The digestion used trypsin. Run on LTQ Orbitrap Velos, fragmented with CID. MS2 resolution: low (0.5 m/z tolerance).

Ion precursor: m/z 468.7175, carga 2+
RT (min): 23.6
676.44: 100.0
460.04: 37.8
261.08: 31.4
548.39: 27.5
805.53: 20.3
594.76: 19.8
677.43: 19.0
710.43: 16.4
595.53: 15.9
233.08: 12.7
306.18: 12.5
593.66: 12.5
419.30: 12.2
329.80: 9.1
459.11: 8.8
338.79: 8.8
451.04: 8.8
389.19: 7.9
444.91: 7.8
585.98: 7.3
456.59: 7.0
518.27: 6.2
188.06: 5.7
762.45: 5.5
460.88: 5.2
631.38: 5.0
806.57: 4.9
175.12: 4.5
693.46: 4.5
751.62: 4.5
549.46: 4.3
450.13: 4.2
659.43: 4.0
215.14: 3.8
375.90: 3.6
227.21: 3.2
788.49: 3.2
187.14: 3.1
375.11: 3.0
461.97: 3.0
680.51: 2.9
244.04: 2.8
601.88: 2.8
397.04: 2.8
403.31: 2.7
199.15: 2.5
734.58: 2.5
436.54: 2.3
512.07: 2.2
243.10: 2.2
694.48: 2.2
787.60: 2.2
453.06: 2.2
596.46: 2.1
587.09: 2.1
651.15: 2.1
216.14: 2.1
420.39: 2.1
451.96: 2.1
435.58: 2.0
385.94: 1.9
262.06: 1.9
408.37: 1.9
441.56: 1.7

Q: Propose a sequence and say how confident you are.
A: MEQELMR, 0.99

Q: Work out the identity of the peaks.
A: y1 (175.12) | a2 (233.08) | b2-H2O (243.10) | b2 (261.08) | y2 (306.18) | y5-H2O 2+ (329.80) | y5 2+ (338.79) | b3 (389.19) | y3 (419.30) | y3 M+1 (420.39) | parent-H2O 2+ (460.04) | b4 (518.27) | y4 (548.39) | y4 M+1 (549.46) | b5 (631.38) | y5-NH3 (659.43) | y5 (676.44) | y5 M+1 (677.43) | b6 (762.45) | y6-NH3 (788.49) | y6 (805.53) | y6 M+1 (806.57)

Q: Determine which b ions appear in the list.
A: b2, b3, b4, b5 and b6.

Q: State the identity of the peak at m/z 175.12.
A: mz=175.12; ion=y1; description=the last residue (R), charge 1+